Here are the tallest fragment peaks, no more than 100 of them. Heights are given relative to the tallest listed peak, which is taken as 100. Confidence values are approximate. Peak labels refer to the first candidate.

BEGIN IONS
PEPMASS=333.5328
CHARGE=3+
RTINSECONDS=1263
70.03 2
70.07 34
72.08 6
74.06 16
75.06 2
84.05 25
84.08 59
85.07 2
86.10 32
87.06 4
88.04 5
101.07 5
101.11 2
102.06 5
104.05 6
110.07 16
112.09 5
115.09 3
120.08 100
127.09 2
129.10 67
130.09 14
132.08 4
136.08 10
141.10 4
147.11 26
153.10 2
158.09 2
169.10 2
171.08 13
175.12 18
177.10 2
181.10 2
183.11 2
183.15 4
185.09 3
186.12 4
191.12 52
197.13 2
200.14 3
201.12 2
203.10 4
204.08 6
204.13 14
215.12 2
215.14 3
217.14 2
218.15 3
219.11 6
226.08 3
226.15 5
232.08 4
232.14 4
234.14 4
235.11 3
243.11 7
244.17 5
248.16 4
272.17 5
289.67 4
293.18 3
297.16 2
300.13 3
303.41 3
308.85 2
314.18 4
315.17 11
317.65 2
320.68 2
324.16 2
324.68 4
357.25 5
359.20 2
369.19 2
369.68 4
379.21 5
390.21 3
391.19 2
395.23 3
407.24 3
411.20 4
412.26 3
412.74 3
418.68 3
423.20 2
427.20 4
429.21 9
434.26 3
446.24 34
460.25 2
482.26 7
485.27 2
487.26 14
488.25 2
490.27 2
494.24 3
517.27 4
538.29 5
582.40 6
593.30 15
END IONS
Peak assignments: nothing assigned
What it could be: unassigned

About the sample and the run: Source species: Homo sapiens. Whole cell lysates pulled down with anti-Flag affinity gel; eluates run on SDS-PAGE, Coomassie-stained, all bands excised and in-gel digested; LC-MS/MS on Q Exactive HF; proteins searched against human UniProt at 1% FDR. Recorded for this sample: material: cells; extract: anti-Flag immunoprecipitation. Digestion protease: trypsin. Fragmentation by HCD; spectra measured on Q Exactive HF.